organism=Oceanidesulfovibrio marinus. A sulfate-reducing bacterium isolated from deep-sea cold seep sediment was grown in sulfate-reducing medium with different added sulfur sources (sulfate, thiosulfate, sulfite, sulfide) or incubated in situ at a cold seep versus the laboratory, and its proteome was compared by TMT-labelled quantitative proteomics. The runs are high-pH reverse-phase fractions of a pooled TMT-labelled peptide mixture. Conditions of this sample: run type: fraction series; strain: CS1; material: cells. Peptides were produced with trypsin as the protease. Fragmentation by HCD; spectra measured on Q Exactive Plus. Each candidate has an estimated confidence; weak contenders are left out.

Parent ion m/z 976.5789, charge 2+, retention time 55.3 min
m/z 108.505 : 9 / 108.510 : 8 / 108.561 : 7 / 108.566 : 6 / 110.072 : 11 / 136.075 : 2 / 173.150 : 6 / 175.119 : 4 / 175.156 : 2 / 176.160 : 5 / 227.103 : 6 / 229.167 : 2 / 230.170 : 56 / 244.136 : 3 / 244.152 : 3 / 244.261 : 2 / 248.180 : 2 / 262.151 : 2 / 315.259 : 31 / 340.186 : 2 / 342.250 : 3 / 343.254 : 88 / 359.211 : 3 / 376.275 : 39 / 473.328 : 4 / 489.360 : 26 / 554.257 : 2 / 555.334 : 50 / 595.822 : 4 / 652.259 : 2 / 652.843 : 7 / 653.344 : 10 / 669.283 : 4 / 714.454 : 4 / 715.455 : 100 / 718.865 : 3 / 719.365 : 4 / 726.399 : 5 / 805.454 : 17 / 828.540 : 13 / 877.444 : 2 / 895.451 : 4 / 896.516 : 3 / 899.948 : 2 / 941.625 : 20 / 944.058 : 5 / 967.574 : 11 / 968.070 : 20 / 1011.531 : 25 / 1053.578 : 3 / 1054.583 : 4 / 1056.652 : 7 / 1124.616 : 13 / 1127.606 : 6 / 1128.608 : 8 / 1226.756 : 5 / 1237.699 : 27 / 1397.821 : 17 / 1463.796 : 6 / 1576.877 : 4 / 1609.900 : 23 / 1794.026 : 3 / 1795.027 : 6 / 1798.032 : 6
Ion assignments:
PE internal 227.103
tag ion 230.170
a1 315.259
LPE internal 340.186
b1 343.254
y1 376.275
y2 489.360
PDGNGL internal 554.257
b3 555.334
y4 715.455
b5 726.399
y13^2 805.454
y5 828.540
y6 941.625
prec-H2O^2 967.574
prec-NH3^2 968.070
b8 1011.531
y7 1056.652
b9 1124.616
y9 1226.756
b10 1237.699
y11 1397.821
b12 1463.796
b13 1576.877
y13 1609.900
Top candidate: [+229.1629]-LPDGNGLDLLPEIK[+229.1629] - very strong, 99%
PTMs: a TMT 6/10/11-plex tag on the N-terminus and a TMT 6/10/11-plex tag on K14 | Formula: C83[13C]8H152N18[15N]2O26 | Calculated mass: 1951.1396 Da | Error: +1.9 ppm | Backbone bonds with an ion: 9 of 13 | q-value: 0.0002 | Precursor neutral mass: 1951.143 Da